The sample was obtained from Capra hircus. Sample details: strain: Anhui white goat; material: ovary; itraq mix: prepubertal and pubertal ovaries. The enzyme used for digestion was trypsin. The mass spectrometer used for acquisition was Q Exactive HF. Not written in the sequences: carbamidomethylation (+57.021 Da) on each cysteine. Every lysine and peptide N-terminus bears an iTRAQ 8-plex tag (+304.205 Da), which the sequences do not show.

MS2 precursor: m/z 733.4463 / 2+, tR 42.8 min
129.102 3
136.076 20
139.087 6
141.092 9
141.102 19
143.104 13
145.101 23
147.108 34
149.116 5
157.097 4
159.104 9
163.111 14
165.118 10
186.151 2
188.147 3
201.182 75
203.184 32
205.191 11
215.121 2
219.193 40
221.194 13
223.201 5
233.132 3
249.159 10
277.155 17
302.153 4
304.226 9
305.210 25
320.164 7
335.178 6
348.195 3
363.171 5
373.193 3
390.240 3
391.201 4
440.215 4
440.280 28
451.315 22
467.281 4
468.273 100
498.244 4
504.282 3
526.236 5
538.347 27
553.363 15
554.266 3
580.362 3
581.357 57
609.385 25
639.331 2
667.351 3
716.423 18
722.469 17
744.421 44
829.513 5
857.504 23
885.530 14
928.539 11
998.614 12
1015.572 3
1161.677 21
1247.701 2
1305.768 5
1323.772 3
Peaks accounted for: 451.315 = y1; 538.347 = y2; 609.385 = y3; 722.469 = y4; 885.530 = y5; 998.614 = y6; 468.273 = b1; 581.357 = b2; 744.421 = b3; 857.504 = b4; 928.539 = b5; 1015.572 = b6; 440.280 = a1; 553.363 = a2; 716.423 = a3; 829.513 = a4; 249.159 = int(LY-CO); 277.155 = int(LY); 390.240 = int(LYL); 136.076 = imm Y; 305.210 = cleaved tag
Match: YLYLASK
Match probability: 0.99
Lower-ranked matches: none in contention
Modifications: only the fixed ones
Chemical formula: C56[13C]14H112N14[15N]2O17
Calculated mass: 1464.8802 Da
Cleavages seen: 6 of 6
Precursor neutral mass: 1464.878 Da
Residues whose order the peaks leave open: none